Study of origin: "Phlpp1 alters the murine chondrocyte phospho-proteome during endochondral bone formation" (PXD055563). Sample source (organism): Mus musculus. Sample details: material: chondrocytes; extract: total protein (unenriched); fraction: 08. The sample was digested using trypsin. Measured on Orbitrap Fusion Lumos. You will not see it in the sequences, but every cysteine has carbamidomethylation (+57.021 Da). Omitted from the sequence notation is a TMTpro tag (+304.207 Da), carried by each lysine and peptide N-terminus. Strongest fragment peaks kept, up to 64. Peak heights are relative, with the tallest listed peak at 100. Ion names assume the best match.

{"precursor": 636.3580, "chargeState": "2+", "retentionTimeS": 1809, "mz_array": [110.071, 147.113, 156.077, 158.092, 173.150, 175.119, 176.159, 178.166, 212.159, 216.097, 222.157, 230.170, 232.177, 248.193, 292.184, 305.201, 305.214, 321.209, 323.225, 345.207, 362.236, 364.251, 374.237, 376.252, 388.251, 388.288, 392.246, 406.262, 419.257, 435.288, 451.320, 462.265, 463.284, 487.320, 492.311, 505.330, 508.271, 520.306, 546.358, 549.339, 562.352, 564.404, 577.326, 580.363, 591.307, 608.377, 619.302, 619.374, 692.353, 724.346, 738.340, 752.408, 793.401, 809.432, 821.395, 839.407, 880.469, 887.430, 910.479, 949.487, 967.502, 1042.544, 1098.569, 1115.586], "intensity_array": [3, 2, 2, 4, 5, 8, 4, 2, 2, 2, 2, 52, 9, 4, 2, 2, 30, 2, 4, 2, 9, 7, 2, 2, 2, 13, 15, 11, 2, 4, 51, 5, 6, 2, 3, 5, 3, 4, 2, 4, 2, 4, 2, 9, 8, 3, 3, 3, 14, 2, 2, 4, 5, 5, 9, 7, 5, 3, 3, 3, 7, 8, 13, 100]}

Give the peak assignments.
y1 +K 451.320 | y2 +E 580.363 | y4 +DG 752.408 | y5 +G 809.432 | y6 +A 880.469 | b1 +S 392.246 | b2 +A 463.284 | b3 +G 520.306 | b5 +DG 692.353 | b6 +E 821.395 | y2-H2O 562.352 | y3-H2O 619.374 | a1 364.251 | a2 435.288 | a3 492.311 | a6 793.401 | whole tag 305.214

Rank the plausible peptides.
SAGDGEK
Certainty: almost certain, 99%